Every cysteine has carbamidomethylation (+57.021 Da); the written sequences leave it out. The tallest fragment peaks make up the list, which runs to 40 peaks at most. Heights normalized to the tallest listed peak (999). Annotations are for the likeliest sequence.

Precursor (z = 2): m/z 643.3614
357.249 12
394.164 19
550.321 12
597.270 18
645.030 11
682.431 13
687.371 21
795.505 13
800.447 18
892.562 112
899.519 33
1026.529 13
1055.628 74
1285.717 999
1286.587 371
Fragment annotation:
y5: 682.431
y6 +L: 795.505
y7 +P: 892.562
y8 +Y: 1055.628
b3 +TEY: 394.164
b8: 1026.529
precursor: 1285.717
Interpretation: TEYPLHK(hib)AIK, probability 40%

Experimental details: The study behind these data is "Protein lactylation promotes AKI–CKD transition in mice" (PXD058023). organism=Mus musculus. Experimental condition: material: kidney. The protein sample was treated with trypsin for digestion. What were the spectra measured on? timsTOF Pro. Fragments with a clear isotope pattern were recalculated as singly charged ions.